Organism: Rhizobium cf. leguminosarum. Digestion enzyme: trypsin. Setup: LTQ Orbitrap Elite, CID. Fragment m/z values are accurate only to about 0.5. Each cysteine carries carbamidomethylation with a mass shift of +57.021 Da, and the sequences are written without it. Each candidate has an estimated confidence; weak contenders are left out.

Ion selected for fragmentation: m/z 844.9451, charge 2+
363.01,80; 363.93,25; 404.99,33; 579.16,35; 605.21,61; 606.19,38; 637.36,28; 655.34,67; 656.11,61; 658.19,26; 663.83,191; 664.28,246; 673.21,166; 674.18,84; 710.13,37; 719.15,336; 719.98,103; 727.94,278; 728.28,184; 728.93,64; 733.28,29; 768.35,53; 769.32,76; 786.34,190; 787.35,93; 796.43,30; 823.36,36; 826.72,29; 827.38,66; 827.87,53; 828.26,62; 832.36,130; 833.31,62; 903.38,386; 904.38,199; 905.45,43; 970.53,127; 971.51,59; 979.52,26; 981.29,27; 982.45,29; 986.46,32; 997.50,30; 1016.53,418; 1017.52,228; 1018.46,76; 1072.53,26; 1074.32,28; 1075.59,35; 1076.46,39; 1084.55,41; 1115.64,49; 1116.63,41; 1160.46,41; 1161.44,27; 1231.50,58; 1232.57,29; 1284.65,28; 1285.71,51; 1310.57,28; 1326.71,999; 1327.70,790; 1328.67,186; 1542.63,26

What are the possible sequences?
SFQPNVIAINSIEEK [99%]

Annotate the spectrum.
1326.71 [y_12], 1327.70 [y_12 13C], 1016.53 [y_9], 903.38 [y_8], 719.15 [y_6], 727.94 [y_13++], 664.28 [y_12++], 1017.52 [y_9 13C], 904.38 [y_8 13C], 786.34 [b_7], 673.21 [b_6], 832.36 [y_7], 970.53 [b_9], 719.98 [y_6 13C], 787.35 [b_7 13C], 674.18 [b_6 13C], 363.01 [b_3], 769.32 [b_7-NH3], 655.34 [b_6-H2O], 833.31 [y_7 13C], 605.21 [y_5], 971.51 [b_9 13C], 768.35 [b_7-H2O], 1115.64 [y_10], 1116.63 [y_10 13C], 1084.55 [b_10], 404.99 [y_3], 1284.65 [b_12], 1542.63 [b_14], 363.93 [b_3 13C]

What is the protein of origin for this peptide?
Protein translocase subunit SecA (secA, A0A7Y2W7H9, Rhizobium laguerreae), residues 22 to 36.

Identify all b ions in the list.
b3, b6, b7, b9, b10, b12 and b14.

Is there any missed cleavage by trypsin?
No missed sites.

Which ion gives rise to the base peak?
The annotation at m/z 1326.71 is y_12, which stands for the last 12 residues (PNVIAINSIEEK), charge 1+.